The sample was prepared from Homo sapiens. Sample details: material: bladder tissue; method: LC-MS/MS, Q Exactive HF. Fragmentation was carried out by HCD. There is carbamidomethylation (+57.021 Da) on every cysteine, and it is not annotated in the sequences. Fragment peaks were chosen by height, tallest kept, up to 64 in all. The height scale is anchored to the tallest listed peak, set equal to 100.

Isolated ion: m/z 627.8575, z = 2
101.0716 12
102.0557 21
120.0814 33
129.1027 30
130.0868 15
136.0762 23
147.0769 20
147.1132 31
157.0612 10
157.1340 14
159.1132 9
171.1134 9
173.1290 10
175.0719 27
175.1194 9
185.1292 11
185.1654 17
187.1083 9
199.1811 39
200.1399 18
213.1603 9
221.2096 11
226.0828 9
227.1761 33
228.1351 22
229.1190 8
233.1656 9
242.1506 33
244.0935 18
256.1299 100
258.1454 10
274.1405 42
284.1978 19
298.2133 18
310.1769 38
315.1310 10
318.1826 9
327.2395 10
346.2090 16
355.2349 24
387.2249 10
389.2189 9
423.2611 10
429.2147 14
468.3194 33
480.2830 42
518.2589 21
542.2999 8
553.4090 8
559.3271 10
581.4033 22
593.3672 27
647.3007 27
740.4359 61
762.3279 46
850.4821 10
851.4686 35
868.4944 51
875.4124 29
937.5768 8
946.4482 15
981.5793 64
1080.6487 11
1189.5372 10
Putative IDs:
1) SSVLQFLGLYK	99%
PTMs: none
Elemental formula: C60H95N13O16
Calculated monoisotopic mass: 1253.7020 Da
Precursor mass error: -1.2 ppm
Intensity explained: 58%
Bonds covered: 9 of 10
Observed mass: 1253.700 Da
Stretches of unproven order: none
Peak annotations: 147.11: y1, 310.18: y2, 423.26: y3, 480.28: y4, 593.37: y5, 740.44: y6, 868.49: y7, 981.58: y8, 1080.65: y9, 175.07: b2, 274.14: b3, 387.22: b4, 129.10: y1-H2O, 130.09: y1-NH3, 851.47: y7-NH3, 157.06: b2-H2O, 256.13: b3-H2O, 147.08: a2, 159.11: internal-SV-CO, 171.11: internal-LG, 185.17: internal-VL-CO, 187.11: internal-SV, 213.16: internal-VL, 242.15: internal-LQ, 284.20: internal-LGL, 318.18: internal-FLG, 389.22: internal-LQF, 101.07: immonium Q, 120.08: immonium F, 136.08: immonium Y